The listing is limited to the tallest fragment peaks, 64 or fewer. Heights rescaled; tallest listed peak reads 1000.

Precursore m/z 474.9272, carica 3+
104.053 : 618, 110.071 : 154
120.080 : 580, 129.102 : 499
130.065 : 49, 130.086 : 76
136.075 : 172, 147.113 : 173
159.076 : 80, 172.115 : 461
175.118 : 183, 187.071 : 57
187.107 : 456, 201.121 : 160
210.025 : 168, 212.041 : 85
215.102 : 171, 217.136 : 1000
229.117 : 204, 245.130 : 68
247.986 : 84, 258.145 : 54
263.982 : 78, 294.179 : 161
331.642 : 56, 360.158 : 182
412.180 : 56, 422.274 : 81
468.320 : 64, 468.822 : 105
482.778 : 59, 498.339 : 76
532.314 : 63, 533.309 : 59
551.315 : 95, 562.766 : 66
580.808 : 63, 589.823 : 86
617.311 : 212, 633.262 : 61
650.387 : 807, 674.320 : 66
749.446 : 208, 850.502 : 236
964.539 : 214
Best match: MIDVNTVVEKFK
Assignment confidence: high
Competing matches: none
Formula: C64H107N15O19S; Precursor mass error: +0.7 ppm; Intensity explained: 74%; Bond coverage: 10 of 11; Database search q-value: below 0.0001; Source protein: UDP-N-acetyl-D-glucosamine 6-dehydrogenase (wbpA, G3XD94); Protein's organism: Pseudomonas aeruginosa; Order taken from the database: M1-I2
Peak labels: imm(M) at 104.053 | imm(F) at 120.080 | y1-18 at 129.102 | y1-17 at 130.086 | y1 at 147.113 | internal-DV-28 at 187.107 | internal-TV at 201.121 | internal-DV at 215.102 | a2 at 217.136 | internal-ID at 229.117 | b2 at 245.130 | internal-EK at 258.145 | y2 at 294.179 | b3 at 360.158 | y3 at 422.274 | y8^2 at 482.778 | y9^2 at 532.314 | y4-18 at 533.309 | y4 at 551.315 | y10-18^2 at 580.808 | y10^2 at 589.823 | y5 at 650.387 | b6 at 674.320 | y6 at 749.446 | y7 at 850.502 | y8 at 964.539

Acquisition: Sample source (organism): Pseudomonas aeruginosa PAO1. Digestion: trypsin. The experiment used Q Exactive as its mass spectrometer.